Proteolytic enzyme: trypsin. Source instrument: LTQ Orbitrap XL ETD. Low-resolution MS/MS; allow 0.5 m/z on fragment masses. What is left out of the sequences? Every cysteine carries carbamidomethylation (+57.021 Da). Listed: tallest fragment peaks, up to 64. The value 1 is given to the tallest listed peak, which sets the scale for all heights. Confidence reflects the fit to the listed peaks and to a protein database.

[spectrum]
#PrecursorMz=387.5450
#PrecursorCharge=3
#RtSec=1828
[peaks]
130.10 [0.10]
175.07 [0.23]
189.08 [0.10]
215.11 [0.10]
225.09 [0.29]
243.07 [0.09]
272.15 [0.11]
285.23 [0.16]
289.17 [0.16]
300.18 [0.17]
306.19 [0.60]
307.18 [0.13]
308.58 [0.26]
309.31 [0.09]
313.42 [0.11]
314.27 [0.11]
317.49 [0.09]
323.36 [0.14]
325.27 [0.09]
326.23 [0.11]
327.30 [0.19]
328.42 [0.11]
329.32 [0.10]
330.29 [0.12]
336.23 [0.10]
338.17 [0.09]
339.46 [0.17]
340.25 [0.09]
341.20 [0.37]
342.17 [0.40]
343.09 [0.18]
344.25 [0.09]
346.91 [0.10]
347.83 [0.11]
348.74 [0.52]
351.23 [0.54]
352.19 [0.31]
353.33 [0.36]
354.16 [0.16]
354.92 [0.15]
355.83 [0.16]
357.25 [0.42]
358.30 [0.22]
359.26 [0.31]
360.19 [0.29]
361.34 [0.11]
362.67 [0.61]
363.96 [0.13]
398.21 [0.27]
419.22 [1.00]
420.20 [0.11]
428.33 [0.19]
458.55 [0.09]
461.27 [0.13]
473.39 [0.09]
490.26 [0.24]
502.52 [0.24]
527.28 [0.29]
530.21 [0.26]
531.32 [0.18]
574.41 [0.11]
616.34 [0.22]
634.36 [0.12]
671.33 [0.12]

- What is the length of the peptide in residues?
  10 residues in total.

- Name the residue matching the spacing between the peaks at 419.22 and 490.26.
  The observed gap, 71.04, agrees with the residue mass of alanine (A), 71.04.

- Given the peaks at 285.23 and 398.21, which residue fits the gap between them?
  The residue mass of leucine or isoleucine (L/I) is 113.08, which matches the gap of 112.98.

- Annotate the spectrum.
  175.07 y1 +R, 306.19 y2 +M, 419.22 y3 +I, 490.26 y4 +A, 634.36 y6 +GS, 285.23 b2 +RQ, 398.21 b3 +L, 527.28 b4 +E, 671.33 b6 +GS, 336.23 b6^2, 428.33 b8^2 +AI, 362.67 b7-H2O^2, 420.20 y3 isotope

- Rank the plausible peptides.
  1) RQLEGSAIMR (very strong)

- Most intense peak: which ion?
  The ion y3 gives the peak at m/z 419.22; it corresponds to the last 3 residues (IMR), charge 1+.